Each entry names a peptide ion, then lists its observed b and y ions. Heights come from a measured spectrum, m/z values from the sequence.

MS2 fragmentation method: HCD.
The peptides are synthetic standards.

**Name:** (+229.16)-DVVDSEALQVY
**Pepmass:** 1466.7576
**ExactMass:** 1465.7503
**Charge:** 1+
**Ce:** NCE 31
345.197; 16% b1
444.266; 21% b2
543.334; 21% b3
658.361; 65% b4
745.393; 19% b5
874.436; 65% b6
945.473; 100% b7
1058.557; 67% b8
1186.615; 68% b9
1285.684; 21% b10

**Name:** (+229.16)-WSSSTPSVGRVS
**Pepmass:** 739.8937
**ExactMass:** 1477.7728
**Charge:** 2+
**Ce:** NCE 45
205.118; 18% y2
361.219; 11% y3
416.250; 87% b1
418.241; 26% y4
503.282; 52% b2
517.309; 15% y5
590.314; 66% b3
604.341; 7% y6
637.838; 12% b10++
677.346; 89% b4
701.394; 52% y7
778.393; 100% b5
802.442; 14% y8
889.474; 16% y9
962.478; 34% b7
976.506; 22% y10
1063.538; 30% y11
1118.568; 10% b9

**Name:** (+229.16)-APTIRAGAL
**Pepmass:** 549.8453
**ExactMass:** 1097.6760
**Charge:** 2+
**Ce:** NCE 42
132.102; 24% y1
203.139; 17% y2
260.160; 3% y3
301.207; 100% b1
331.198; 2% y4
384.750; 27% b5++
398.260; 7% b2
399.745; 2% y8++
420.269; 2% b6++
448.779; 4% b7++
484.298; 4% b8++
487.299; 8% y5
499.308; 52% b3
600.383; 5% y6
612.392; 15% b4
701.430; 4% y7
798.483; 46% y8
896.552; 1% b7

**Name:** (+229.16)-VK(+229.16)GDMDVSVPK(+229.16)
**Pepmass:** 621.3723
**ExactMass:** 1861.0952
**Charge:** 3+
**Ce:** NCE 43
237.168; 7% y2++
329.239; 10% b1
343.752; 3% b2++
372.263; 2% b3++
376.276; 25% y1
429.776; 49% b4++
473.328; 100% y2
495.296; 5% b5++
552.810; 87% b6++
572.397; 5% y3
602.344; 10% b7++
645.860; 11% b8++
659.429; 6% y4
686.497; 2% b2
758.497; 3% y5
767.439; 1% y10++
858.545; 4% b4
1004.565; 1% y7
1104.612; 7% b6
1203.681; 2% b7
1290.713; 2% b8

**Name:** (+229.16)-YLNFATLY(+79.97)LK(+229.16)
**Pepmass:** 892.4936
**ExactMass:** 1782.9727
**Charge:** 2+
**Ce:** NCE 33
376.276; 91% y1
393.234; 100% b1
489.360; 35% y2
506.318; 60% b2
620.361; 53% b3
732.389; 30% y3
767.429; 37% b4
838.466; 36% b5
845.474; 23% y4
939.514; 21% b6
946.521; 30% y5
1017.558; 20% y6
1052.598; 11% b7
1164.627; 12% y7
1278.670; 13% y8
1295.627; 7% b8
1391.754; 11% y9
1408.712; 6% b9

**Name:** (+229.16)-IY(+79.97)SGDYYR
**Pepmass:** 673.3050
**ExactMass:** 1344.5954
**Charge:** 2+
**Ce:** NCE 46
175.119; 100% y1
338.182; 16% y2
343.254; 38% b1
501.246; 66% y3
586.284; 12% b2
616.273; 2% y4
673.316; 10% b3
730.337; 8% b4
760.326; 4% y6
845.364; 37% b5
1003.356; 1% y7
1008.428; 1% b6

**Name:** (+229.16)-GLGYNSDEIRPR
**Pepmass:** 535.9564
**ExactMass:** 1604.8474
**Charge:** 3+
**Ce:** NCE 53
175.119; 67% y1
214.640; 2% y3++
271.182; 22% y4++
272.172; 82% y2
287.192; 84% b1
335.703; 7% y5++
400.276; 59% b2
428.273; 2% y3
457.297; 100% b3
541.357; 3% y4
620.361; 13% b4
670.399; 2% y5
734.403; 4% b5
936.462; 2% b7